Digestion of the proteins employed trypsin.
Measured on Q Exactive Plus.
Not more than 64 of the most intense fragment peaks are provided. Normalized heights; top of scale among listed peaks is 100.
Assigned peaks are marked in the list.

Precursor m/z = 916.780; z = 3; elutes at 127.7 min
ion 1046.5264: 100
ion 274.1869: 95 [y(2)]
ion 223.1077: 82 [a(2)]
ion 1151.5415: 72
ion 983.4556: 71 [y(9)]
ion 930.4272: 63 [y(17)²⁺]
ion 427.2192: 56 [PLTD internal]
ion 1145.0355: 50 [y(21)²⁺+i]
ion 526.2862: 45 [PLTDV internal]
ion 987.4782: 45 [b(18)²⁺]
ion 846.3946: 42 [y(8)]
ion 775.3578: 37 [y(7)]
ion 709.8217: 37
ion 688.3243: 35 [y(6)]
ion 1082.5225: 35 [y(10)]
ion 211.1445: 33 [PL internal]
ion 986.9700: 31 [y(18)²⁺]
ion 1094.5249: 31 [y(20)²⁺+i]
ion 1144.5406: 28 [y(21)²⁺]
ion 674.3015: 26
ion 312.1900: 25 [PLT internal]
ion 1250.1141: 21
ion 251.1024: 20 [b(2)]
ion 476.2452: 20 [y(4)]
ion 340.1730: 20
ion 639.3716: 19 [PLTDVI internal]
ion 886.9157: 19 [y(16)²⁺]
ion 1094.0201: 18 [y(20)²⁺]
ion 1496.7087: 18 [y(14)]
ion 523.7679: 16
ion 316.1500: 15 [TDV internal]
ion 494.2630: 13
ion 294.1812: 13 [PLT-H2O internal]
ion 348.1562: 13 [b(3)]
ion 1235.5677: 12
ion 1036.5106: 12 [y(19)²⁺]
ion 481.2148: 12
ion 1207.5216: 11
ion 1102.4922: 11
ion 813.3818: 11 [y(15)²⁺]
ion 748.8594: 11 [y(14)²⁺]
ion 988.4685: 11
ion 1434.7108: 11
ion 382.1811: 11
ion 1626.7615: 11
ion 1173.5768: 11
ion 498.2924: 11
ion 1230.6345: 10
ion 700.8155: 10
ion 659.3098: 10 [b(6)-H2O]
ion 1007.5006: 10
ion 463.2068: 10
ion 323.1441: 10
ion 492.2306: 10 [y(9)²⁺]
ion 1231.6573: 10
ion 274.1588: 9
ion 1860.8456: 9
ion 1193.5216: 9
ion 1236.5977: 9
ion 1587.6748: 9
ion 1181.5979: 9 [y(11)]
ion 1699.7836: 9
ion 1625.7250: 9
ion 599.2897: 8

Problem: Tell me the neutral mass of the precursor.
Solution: 2747.318 Da. Working: subtract the proton mass 1.00728 from the m/z, then multiply by 3.

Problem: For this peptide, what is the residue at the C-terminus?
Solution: That is arginine (R).

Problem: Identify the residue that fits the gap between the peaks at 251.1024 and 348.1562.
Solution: They sit 97.0538 apart, and that matches proline (P) (residue mass 97.0528).

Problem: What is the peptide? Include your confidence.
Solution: SYPLTDVISFESNNVVHASPDSDVR
Probability correct: 99%

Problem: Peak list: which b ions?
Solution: b2, b3 and b18.